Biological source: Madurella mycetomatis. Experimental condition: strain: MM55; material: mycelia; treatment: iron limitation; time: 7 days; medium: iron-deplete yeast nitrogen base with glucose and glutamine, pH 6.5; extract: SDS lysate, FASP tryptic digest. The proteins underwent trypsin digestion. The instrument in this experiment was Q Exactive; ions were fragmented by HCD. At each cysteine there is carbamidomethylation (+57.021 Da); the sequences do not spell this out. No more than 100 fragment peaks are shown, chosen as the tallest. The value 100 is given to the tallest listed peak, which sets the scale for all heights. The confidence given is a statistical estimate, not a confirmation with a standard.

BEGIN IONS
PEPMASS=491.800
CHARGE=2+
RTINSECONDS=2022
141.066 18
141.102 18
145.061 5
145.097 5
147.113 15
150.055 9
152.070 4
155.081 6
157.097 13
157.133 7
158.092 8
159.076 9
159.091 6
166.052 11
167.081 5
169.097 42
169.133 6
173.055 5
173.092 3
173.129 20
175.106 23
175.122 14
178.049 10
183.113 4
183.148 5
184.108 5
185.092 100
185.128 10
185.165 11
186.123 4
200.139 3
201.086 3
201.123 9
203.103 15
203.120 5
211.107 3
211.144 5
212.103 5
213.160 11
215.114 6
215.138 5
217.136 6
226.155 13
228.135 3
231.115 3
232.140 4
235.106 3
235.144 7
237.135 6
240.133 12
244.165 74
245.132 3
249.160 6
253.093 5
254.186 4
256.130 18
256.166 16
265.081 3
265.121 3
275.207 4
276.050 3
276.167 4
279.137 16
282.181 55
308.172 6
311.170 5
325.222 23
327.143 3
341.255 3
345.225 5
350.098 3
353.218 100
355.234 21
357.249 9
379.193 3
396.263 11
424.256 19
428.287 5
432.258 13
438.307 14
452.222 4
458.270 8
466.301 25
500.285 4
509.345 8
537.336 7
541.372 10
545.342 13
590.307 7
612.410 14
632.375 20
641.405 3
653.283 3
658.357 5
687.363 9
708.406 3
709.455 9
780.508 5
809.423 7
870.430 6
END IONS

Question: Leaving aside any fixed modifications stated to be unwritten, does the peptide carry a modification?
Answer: None.

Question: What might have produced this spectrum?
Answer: TTAPALAIPK
ID confidence: confident

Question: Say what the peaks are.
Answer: y(1)+ at 147.113, a(2)+ at 175.106, b(2)-H2O+ at 185.092, b(2)+ at 203.103, y(2)-H2O+ at 226.155, int APA at 240.133, y(2)+ at 244.165, b(3)-H2O+ at 256.130, int ALA at 256.166, int PAL at 282.181, int APAL at 353.218, y(7)++ at 355.234, y(3)+ at 357.249, y(4)+ at 428.287, int PALAI at 466.301, y(5)+ at 541.372, y(6)+ at 612.410, y(7)+ at 709.455